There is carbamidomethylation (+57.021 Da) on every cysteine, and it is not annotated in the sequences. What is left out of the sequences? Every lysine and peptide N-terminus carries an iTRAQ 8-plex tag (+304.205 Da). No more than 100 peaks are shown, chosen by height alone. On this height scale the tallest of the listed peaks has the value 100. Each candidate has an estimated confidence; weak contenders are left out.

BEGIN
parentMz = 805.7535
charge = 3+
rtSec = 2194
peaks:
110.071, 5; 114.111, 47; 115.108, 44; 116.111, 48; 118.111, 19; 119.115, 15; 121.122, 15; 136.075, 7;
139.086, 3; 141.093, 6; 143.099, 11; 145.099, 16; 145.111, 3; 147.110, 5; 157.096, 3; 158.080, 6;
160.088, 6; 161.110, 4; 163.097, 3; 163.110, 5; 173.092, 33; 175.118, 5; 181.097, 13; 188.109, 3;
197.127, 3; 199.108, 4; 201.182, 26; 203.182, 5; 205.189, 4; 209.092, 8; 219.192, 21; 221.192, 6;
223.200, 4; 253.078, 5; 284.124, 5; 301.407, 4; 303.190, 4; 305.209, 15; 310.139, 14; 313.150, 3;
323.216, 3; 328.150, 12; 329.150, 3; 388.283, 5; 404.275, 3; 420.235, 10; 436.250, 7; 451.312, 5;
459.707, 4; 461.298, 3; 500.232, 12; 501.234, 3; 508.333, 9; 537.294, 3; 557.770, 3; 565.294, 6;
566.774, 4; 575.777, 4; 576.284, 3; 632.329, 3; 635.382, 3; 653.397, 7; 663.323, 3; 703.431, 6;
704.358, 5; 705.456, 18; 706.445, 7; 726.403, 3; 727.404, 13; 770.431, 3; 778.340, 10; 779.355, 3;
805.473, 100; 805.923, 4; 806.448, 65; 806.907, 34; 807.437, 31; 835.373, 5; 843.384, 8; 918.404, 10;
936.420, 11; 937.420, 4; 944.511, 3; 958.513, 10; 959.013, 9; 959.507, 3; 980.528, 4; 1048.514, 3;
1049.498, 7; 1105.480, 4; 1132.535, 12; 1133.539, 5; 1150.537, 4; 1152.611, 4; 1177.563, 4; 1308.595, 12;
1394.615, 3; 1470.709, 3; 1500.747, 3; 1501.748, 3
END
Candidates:
  DNEDGTLTIGYKPTEPG | confident, 99%
Modifications: only the fixed ones
Formula: C91[13C]14H167N25[15N]2O37
Theoretical neutral mass: 2414.2427 Da
Matched intensity: 39%
Bonds covered: 10 of 16
Measured neutral mass: 2414.239 Da
Cleavage: one end was not made by the enzyme
Order not fixed by the main ion series: N2-E3, G10-K12, P13-E15, P16-G17
Ion assignments:
ion	m/z
reporter ion	114.111
reporter ion	115.108
reporter ion	116.111
reporter ion	118.111
reporter ion	119.115
reporter ion	121.122
imm. Y	136.075
y2	173.092
y3-H2O	284.124
intact tag	305.209
internal-PTE-H2O	310.139
internal-PTE	328.150
internal-PTE isotope	329.150
b1	420.235
y5	500.232
y5 isotope	501.234
b3	663.323
b4	778.340
b5	835.373
b6-H2O	918.404
b6	936.420
b6 isotope	937.420
b12 2+	958.513
b12 2+ isotope	959.013
b12 2+ 2nd isotope	959.507
b7	1049.498
b8-H2O	1132.535
b8-H2O isotope	1133.539
b8	1150.537
y8	1152.611

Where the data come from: organism=Penaeus vannamei. Experimental condition: material: hepatopancreas; treatment: white spot syndrome virus infection; time: 12 h post infection. Cleavage enzyme: trypsin. Source instrument: Q Exactive HF.